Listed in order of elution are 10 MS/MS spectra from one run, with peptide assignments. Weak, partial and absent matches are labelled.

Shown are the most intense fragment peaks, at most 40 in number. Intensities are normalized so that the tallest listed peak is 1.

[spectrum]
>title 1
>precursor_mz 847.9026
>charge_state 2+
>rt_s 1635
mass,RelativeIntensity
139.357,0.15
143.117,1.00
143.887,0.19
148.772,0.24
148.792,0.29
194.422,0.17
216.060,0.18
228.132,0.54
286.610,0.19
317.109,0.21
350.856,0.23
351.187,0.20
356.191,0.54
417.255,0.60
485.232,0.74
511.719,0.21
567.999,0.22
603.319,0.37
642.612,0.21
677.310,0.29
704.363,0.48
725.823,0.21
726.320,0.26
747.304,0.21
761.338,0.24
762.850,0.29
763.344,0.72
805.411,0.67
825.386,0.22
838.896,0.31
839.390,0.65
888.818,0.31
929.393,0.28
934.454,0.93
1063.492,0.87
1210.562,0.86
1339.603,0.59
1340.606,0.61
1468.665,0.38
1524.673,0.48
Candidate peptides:
* [Carbamidomethyl]-LGQEFEETTADNRK | 90%
Explained peaks: 143.117 [a(1)], 228.132 [b(2)], 356.191 [b(3)], 417.255 [y(3)], 485.232 [b(4)], 603.319 [y(5)], 704.363 [y(6)], 725.823 [y(12)-NH3²⁺], 726.320 [y(12)-NH3²⁺ iso1], 761.338 [b(6)], 762.850 [y(13)²⁺], 805.411 [y(7)], 838.896 [precursor-H2O²⁺], 839.390 [precursor-NH3²⁺], 934.454 [y(8)], 1063.492 [y(9)], 1210.562 [y(10)], 1339.603 [y(11)], 1340.606 [y(11) iso1], 1524.673 [y(13)]

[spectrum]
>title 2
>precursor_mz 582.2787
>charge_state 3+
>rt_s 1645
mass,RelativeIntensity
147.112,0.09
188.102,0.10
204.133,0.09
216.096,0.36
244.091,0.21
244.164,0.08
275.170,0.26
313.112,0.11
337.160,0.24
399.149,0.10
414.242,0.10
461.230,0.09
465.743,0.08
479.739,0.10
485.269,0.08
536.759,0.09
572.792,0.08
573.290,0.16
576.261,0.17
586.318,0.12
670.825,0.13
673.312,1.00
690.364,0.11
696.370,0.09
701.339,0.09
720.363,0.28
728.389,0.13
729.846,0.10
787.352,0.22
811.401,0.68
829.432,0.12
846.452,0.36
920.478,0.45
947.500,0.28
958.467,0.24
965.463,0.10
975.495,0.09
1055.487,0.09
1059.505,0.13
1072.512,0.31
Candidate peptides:
* GTVRPANDFNPDADAK[Carbamidomethyl] | 70%
Explained peaks: 204.133 [y(1)], 275.170 [y(2)], 337.160 [y(6)²⁺], 399.149 [PDAD internal], 414.242 [b(4)], 461.230 [y(4)], 479.739 [b(9)²⁺], 536.759 [b(10)²⁺], 576.261 [y(5)], 673.312 [y(6)], 696.370 [b(7)], 787.352 [y(7)], 811.401 [b(8)], 958.467 [b(9)], 1055.487 [b(10)-NH3], 1072.512 [b(10)]

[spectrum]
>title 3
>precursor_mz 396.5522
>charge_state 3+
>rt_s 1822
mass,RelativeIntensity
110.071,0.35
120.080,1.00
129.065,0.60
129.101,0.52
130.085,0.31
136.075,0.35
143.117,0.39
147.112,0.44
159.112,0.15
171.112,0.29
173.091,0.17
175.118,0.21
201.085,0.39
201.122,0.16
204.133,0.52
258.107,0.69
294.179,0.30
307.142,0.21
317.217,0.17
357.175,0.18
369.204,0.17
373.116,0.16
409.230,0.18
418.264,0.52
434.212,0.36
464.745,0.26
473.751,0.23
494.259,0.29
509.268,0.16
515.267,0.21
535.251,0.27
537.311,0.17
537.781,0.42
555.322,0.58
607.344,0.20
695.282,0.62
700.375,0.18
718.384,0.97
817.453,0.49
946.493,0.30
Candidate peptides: no confident match

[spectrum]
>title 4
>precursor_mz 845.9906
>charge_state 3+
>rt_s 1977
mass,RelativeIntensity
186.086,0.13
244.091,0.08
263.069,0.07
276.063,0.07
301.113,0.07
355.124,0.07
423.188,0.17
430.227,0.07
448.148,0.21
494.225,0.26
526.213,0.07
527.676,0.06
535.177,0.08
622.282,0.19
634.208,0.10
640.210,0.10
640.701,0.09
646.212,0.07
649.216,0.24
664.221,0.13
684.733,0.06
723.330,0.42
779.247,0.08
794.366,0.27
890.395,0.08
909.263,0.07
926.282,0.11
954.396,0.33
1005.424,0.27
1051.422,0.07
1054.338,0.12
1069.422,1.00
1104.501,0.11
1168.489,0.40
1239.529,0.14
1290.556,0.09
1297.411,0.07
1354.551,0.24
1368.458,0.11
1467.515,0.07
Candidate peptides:
* NADM[Dioxidation]SEDMQQDAVDC[Carbamidomethyl]ATQAM[Oxidation]EK | 50%
* NADMSEDM[Dioxidation]QQDAVDC[Carbamidomethyl]ATQAM[Oxidation]EK | 40%
Explained peaks, assuming the first: 186.086 [b(2)], 244.091 [QD internal], 276.063 [DC[Carbamidomethyl] internal], 301.113 [b(3)], 423.188 [y(3)], 430.227 [y(4)-CH4SO], 448.148 [DC[Carbamidomethyl]AT internal], 494.225 [y(4)], 526.213 [y(9)-H2O²⁺], 622.282 [y(5)], 723.330 [y(6)], 794.366 [y(7)], 890.395 [y(8)-CH4SO], 926.282 [b(8)], 954.396 [y(8)], 1005.424 [y(9)-CH4SO], 1054.338 [b(9)], 1069.422 [y(9)], 1168.489 [y(10)], 1239.529 [y(11)], 1290.556 [y(12)-CH4SO], 1297.411 [b(11)], 1354.551 [y(12)], 1368.458 [b(12)], 1467.515 [b(13)]

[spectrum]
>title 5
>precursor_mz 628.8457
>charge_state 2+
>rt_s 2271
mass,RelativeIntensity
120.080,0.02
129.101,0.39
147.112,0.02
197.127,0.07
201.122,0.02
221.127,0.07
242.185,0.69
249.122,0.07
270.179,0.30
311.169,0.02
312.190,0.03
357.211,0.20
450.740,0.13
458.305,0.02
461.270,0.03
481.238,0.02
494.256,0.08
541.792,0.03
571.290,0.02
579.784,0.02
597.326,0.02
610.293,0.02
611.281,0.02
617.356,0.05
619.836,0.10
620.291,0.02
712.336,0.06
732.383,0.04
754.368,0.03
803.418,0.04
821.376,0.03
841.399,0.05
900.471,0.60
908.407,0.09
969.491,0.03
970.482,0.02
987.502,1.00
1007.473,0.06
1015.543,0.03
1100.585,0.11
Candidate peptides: no peptide assigned

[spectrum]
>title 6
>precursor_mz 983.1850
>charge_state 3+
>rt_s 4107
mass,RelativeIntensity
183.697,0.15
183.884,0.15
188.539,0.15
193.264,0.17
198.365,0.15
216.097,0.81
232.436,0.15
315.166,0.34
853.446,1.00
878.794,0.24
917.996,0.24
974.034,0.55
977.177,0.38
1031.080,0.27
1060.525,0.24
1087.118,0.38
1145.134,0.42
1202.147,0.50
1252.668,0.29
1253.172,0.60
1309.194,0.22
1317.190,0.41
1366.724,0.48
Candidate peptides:
* SQVETDDLILKPGVVH[Carbamidomethyl]VIDVDRGEEK | 35%
Explained peaks: 216.097 [b(2)], 315.166 [b(3)], 853.446 [y(15)²⁺], 974.034 [y(17)²⁺], 977.177 [precursor-H2O³⁺], 1060.525 [y(9)], 1087.118 [y(19)²⁺], 1202.147 [y(21)²⁺], 1252.668 [y(22)²⁺], 1253.172 [y(22)²⁺ iso1], 1317.190 [y(23)²⁺], 1366.724 [y(24)²⁺]

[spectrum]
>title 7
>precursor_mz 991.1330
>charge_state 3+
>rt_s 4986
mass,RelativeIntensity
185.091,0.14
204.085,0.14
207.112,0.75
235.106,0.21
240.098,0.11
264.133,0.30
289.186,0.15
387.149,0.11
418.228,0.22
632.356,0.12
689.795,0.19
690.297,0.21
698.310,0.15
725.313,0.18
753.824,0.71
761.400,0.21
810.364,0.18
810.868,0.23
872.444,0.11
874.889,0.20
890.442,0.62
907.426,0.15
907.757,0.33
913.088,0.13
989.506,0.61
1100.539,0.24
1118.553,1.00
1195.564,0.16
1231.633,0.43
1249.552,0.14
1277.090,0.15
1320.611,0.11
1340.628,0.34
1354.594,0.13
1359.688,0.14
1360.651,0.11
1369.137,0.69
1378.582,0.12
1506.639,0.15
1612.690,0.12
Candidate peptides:
* SFPSYYTSH[Carbamidomethyl]VQEEQIEVEETIEAAK | 65%
Explained peaks: 185.091 [PS internal], 207.112 [a(2)], 235.106 [b(2)], 289.186 [y(3)], 387.149 [QEE internal], 418.228 [y(4)], 632.356 [y(6)], 761.400 [y(7)], 890.442 [y(8)], 913.088 [y(23)³⁺], 989.506 [y(9)], 1100.539 [y(10)-H2O], 1118.553 [y(10)], 1195.564 [y(20)²⁺], 1231.633 [y(11)], 1277.090 [y(21)²⁺], 1320.611 [y(22)²⁺], 1354.594 [b(11)], 1359.688 [y(12)], 1369.137 [y(23)²⁺], 1612.690 [b(13)]

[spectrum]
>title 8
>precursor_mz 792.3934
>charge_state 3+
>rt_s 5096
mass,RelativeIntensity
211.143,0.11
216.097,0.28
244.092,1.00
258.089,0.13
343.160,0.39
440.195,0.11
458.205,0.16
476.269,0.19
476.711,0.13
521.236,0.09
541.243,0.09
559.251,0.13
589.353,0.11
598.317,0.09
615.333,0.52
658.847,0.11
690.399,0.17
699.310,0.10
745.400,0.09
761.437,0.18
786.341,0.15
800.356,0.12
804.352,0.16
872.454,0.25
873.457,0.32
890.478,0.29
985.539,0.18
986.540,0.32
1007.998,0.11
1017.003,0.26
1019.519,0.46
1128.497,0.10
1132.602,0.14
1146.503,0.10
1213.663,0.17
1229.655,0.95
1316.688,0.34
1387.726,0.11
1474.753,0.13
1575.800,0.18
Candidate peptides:
* [Carbamidomethyl]-GEVPC[Carbamidomethyl]TVTSASPLEEATLSELK | 70%
Explained peaks: 211.143 [PL internal], 216.097 [a(2)], 244.092 [b(2)], 258.089 [PC[Carbamidomethyl] internal], 343.160 [b(3)], 458.205 [VPC[Carbamidomethyl]T internal], 476.269 [y(4)], 559.251 [PC[Carbamidomethyl]TVT internal], 589.353 [y(5)], 615.333 [y(11)²⁺], 658.847 [y(12)²⁺], 690.399 [y(6)], 761.437 [y(7)], 800.356 [b(7)], 873.457 [y(8)-NH3], 890.478 [y(8)], 1007.998 [y(19)-H2O²⁺], 1017.003 [y(19)²⁺], 1019.519 [y(9)], 1128.497 [b(11)-H2O], 1132.602 [y(10)], 1146.503 [b(11)], 1229.655 [y(11)], 1316.688 [y(12)], 1387.726 [y(13)], 1474.753 [y(14)], 1575.800 [y(15)]

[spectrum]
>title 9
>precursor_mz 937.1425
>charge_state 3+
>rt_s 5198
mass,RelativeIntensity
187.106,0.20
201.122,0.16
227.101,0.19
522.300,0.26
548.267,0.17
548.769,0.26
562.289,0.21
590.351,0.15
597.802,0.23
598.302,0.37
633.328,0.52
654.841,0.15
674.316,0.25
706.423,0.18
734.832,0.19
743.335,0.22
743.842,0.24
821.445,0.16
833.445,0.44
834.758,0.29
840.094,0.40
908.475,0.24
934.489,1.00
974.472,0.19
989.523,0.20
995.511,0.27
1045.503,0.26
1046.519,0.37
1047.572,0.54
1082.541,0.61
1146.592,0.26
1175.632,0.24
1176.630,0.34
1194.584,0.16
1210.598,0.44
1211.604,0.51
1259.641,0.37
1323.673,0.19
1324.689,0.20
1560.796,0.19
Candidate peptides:
* FAAEH[Carbamidomethyl]TIFASNTSSLQITSIANATTR | 15%
* [Carbamidomethyl]-FAAEHTIFASNTSSLQITSIANATTR | 10%
Explained peaks, assuming the first: 562.289 [y(5)], 633.328 [y(6)], 674.316 [b(12)²⁺], 833.445 [y(8)], 934.489 [y(9)], 974.472 [b(8)], 1045.503 [b(9)], 1047.572 [y(10)], 1175.632 [y(11)], 1176.630 [y(11) iso1]

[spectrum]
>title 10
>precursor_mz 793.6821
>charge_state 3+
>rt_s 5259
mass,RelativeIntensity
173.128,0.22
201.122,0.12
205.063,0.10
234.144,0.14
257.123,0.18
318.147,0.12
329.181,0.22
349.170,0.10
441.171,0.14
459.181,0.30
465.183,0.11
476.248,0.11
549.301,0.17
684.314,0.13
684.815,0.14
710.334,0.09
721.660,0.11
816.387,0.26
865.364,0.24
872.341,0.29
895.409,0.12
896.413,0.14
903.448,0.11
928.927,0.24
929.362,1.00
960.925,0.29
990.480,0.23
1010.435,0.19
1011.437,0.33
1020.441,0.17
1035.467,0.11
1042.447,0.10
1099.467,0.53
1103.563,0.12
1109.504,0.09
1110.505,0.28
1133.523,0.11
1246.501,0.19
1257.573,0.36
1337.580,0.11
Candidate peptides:
* AGQSDPFLGM[Dioxidation]IMGLGGGM[Oxidation]DFDSK | 25%
* AGQSDPFLGMIM[Dioxidation]GLGGGM[Oxidation]DFDSK | 15%
Explained peaks, assuming the first: 205.063 [GM[Oxidation] internal], 234.144 [y(2)], 257.123 [b(3)], 349.170 [y(3)], 441.171 [b(5)-H2O], 459.181 [b(5)], 465.183 [y(9)²⁺], 816.387 [b(8)], 865.364 [y(9)-CH4SO], 872.341 [y(8)], 928.927 [y(18)-CH4SO²⁺], 929.362 [y(9)], 960.925 [y(18)²⁺], 1035.467 [y(11)-CH4SO], 1042.447 [y(10)], 1099.467 [y(11)], 1337.580 [b(13)]

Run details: The sample was obtained from Homo sapiens. Digestion of the proteins employed trypsin. Instrument = Orbitrap Fusion Lumos; fragmentation = HCD.